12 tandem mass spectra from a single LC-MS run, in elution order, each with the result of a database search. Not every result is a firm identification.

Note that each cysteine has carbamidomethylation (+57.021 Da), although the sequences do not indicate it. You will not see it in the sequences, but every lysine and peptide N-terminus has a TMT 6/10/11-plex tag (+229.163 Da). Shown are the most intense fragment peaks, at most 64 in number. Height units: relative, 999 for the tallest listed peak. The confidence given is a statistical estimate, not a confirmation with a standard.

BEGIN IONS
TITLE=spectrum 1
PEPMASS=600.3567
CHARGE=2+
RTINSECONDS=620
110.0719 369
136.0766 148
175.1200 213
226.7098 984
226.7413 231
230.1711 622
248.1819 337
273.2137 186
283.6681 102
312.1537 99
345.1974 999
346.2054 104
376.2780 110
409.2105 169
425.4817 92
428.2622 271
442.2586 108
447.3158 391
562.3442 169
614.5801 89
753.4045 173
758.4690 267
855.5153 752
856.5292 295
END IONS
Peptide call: DPPVDAK
ID confidence: very likely
Mods: only the fixed ones
Mass error: +2.1 ppm
Matched intensity: 62%
Precursor neutral mass: 1198.699 Da
Ions assigned: 376.28 = y1, 447.32 = y2, 562.34 = y3, 758.47 = y5, 855.52 = y6, 428.26 = y6 2+, 345.20 = b1, 442.26 = b2, 753.40 = b5, 312.15 = int(PVD), 409.21 = int(PPVD), 230.17 = cleaved tag, 346.21 = b1 isotope, 856.53 = y6 isotope

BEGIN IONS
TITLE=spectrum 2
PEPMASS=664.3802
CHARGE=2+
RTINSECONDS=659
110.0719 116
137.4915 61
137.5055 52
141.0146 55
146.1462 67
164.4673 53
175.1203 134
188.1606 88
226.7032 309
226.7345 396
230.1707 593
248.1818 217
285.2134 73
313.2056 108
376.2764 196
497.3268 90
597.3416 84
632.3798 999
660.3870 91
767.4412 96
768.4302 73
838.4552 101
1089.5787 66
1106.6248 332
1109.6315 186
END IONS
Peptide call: none found
Precursor neutral mass: 1326.746 Da

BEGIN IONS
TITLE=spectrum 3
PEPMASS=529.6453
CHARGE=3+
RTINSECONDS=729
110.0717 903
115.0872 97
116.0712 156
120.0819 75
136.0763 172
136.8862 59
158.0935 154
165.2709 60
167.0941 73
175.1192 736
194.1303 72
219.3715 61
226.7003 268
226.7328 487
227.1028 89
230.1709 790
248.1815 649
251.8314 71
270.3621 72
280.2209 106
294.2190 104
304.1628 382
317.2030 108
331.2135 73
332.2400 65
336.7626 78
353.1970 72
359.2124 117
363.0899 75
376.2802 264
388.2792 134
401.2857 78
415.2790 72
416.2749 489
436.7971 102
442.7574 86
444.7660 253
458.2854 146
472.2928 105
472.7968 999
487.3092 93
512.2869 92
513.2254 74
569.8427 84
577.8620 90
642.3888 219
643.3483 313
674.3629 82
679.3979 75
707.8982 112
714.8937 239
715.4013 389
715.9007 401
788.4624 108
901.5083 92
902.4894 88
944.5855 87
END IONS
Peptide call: KIEDIPEER
ID confidence: likely
Precursor neutral mass: 1585.914 Da
Ions assigned: 175.12 = y1, 304.16 = y2, 643.35 = y5, 294.22 = b1 2+, 415.28 = b3 2+, 944.59 = b4, 472.80 = b4 2+, 577.86 = b6 2+, 642.39 = b7 2+, 158.09 = y1-NH3, 513.23 = y4-NH3, 230.17 = cleaved tag

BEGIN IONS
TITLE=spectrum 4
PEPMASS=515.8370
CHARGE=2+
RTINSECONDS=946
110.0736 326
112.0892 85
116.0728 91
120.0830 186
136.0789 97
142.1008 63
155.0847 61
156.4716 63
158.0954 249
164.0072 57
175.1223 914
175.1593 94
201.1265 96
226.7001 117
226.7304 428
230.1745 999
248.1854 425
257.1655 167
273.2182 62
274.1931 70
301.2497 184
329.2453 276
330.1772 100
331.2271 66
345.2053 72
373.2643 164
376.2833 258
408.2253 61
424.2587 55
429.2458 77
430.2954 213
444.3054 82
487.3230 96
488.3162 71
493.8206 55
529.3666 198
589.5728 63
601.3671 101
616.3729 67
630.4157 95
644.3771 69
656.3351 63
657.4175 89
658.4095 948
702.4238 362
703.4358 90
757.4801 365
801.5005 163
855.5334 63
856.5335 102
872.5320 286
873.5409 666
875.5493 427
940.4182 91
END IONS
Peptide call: VTVEVVR
ID confidence: very likely
Mods: only the fixed ones
Mass error: +20.3 ppm
Matched intensity: 52%
Precursor neutral mass: 1029.659 Da
Ions assigned: 175.12 = y1, 274.19 = y2, 373.26 = y3, 702.42 = y6, 329.25 = b1, 430.30 = b2, 529.37 = b3, 658.41 = b4, 757.48 = b5, 158.10 = y1-NH3, 257.17 = y2-NH3, 301.25 = a1, 630.42 = a4, 330.18 = int(TVE), 429.25 = int(TVEV), 112.09 = Imm-R-NH3, 230.17 = cleaved tag, 703.44 = y6 isotope

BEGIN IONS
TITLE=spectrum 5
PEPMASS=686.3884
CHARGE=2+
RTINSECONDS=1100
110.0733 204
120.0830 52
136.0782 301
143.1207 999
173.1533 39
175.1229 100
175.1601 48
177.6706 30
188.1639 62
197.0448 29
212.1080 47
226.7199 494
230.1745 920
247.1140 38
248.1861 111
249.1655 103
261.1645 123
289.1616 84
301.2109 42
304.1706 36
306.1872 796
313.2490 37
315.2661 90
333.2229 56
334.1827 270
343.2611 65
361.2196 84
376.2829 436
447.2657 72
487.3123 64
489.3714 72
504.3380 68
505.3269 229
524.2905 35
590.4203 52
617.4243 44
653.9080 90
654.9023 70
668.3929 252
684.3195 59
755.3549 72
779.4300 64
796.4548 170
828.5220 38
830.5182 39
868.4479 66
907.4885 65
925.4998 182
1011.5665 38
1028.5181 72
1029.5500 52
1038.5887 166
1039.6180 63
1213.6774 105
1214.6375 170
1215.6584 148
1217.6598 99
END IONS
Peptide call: MYCAIQK
ID confidence: very likely
Mods: only the fixed ones
Mass error: +12.1 ppm
Matched intensity: 27%
Precursor neutral mass: 1370.762 Da
Ions assigned: 376.28 = y1, 504.34 = y2, 617.42 = y3, 1011.57 = y6, 361.22 = b1, 524.29 = b2, 684.32 = b3, 755.35 = b4, 868.45 = b5, 487.31 = y2-NH3, 333.22 = a1, 136.08 = Imm-Y, 230.17 = cleaved tag

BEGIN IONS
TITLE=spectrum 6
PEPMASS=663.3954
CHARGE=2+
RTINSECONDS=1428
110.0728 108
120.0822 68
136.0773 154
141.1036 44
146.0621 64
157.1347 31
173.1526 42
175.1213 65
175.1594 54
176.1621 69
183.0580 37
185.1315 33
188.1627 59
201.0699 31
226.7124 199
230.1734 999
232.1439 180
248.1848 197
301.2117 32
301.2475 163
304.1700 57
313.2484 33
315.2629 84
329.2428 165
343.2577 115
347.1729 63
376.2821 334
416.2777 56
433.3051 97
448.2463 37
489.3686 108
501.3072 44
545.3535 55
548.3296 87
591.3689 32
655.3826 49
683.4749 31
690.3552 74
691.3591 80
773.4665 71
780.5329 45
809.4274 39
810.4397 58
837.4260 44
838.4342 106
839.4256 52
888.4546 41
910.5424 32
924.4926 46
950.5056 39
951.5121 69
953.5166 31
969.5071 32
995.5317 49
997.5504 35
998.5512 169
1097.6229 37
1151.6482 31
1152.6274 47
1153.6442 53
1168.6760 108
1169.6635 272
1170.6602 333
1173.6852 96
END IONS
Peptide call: VSCNFLK
ID confidence: very likely
Mods: only the fixed ones
Mass error: +13.8 ppm
Matched intensity: 34%
Precursor neutral mass: 1324.776 Da
Ions assigned: 376.28 = y1, 489.37 = y2, 997.55 = y6, 329.24 = b1, 416.28 = b2, 690.36 = b4, 837.43 = b5, 950.51 = b6, 301.25 = a1, 809.43 = a5, 120.08 = Imm-F, 230.17 = cleaved tag

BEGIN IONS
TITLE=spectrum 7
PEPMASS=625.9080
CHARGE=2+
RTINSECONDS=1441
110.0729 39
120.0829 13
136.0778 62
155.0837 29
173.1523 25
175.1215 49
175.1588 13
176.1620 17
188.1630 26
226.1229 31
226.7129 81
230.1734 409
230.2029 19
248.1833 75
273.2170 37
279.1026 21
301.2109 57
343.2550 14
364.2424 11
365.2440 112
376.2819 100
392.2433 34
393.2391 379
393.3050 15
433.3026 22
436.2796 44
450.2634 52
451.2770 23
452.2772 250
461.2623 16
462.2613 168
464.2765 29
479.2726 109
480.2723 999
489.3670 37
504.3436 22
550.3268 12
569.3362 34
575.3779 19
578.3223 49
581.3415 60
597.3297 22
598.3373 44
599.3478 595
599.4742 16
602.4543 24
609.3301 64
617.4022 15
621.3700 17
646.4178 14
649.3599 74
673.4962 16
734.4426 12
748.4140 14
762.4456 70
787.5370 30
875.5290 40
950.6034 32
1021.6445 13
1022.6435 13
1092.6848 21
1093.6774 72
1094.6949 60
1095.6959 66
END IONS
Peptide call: AYNALLK
ID confidence: very likely
Mods: only the fixed ones
Mass error: +17.1 ppm
Matched intensity: 23%
Precursor neutral mass: 1249.801 Da
Ions assigned: 376.28 = y1, 489.37 = y2, 602.45 = y3, 673.50 = y4, 787.54 = y5, 950.60 = y6, 301.21 = b1, 464.28 = b2, 578.32 = b3, 649.36 = b4, 762.45 = b5, 875.53 = b6, 273.22 = a1, 436.28 = a2, 550.33 = a3, 621.37 = a4, 734.44 = a5, 136.08 = Imm-Y, 230.17 = cleaved tag

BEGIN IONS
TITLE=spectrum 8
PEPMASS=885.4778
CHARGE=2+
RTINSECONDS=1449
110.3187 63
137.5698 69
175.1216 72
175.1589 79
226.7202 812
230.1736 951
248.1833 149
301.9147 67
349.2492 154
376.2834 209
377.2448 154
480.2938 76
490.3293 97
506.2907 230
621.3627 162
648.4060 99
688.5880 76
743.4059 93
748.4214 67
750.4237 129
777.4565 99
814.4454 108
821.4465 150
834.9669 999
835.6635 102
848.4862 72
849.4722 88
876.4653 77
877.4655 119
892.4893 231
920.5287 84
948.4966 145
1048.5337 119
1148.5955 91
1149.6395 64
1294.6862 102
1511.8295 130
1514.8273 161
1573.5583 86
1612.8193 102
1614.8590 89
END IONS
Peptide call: unassigned
Precursor neutral mass: 1768.941 Da

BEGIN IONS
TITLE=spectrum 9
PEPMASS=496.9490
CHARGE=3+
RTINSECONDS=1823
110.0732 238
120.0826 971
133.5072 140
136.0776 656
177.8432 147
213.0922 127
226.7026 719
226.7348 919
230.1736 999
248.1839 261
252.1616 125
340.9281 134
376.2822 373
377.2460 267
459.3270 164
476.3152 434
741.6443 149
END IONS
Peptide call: not identified
Precursor neutral mass: 1487.825 Da

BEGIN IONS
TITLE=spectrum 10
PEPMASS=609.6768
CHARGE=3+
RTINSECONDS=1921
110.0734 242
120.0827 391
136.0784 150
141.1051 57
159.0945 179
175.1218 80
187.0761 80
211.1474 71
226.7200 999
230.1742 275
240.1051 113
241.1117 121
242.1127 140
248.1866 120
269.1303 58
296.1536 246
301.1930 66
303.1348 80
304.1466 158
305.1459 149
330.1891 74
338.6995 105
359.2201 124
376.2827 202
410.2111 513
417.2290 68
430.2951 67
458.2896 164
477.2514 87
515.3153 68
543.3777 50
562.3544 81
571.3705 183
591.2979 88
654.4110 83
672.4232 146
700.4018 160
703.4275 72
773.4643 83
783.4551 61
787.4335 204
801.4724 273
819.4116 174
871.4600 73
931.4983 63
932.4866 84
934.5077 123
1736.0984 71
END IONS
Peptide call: unassigned
Precursor neutral mass: 1826.009 Da

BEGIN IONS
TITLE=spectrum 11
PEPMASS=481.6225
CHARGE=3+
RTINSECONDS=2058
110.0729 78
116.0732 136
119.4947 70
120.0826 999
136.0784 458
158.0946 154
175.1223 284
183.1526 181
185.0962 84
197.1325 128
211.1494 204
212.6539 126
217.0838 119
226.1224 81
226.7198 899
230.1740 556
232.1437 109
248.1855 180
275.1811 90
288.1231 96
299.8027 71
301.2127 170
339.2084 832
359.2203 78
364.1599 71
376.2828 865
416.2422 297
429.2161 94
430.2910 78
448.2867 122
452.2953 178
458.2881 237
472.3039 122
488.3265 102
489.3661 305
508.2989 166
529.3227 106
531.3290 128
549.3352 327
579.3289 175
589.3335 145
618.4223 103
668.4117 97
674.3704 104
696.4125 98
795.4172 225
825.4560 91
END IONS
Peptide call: AFTFEELK
ID confidence: very likely
Mods: only the fixed ones
Mass error: +16.2 ppm
Matched intensity: 37%
Precursor neutral mass: 1441.846 Da
Ions assigned: 376.28 = y1, 489.37 = y2, 618.42 = y3, 301.21 = b1, 448.29 = b2, 549.34 = b3, 696.41 = b4, 825.46 = b5, 531.33 = b3-H2O, 668.41 = a4, 120.08 = Imm-F, 230.17 = cleaved tag

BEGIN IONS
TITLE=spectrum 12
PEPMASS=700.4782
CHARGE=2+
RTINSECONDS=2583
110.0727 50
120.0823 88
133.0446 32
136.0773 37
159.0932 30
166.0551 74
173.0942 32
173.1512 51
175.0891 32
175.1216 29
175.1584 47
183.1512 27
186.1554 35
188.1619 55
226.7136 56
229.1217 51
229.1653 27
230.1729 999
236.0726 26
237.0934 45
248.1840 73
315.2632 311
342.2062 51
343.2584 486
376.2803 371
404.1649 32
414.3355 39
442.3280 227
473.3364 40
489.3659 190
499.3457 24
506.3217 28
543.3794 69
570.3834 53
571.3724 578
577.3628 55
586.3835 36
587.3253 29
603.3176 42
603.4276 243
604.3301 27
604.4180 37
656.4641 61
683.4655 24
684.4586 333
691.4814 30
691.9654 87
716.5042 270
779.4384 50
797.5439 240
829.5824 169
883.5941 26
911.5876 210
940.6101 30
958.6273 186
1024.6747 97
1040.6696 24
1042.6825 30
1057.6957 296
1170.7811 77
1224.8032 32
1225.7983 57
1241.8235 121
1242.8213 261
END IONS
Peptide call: IVEILNLK
ID confidence: very likely
Mods: only the fixed ones
Mass error: +14.5 ppm
Matched intensity: 68%
Precursor neutral mass: 1398.942 Da
Ions assigned: 376.28 = y1, 489.37 = y2, 829.58 = y5, 958.63 = y6, 1057.70 = y7, 343.26 = b1, 442.33 = b2, 571.37 = b3, 684.46 = b4, 797.54 = b5, 911.59 = b6, 1024.67 = b7, 586.38 = y3-NH3, 940.61 = y6-H2O, 1040.67 = y7-NH3, 315.26 = a1, 414.34 = a2, 543.38 = a3, 656.46 = a4, 883.59 = a6, 691.97 = parent-NH3 2+, 229.12 = int(VE), 342.21 = int(VEI), 230.17 = cleaved tag

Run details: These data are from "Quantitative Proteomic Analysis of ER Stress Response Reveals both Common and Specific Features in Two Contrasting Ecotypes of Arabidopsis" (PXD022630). The sample was sourced from Arabidopsis thaliana. Sample conditions: material: whole seedlings. Protease for the digest: trypsin. The mass spectrometer used was Q Exactive, with HCD as the fragmentation method.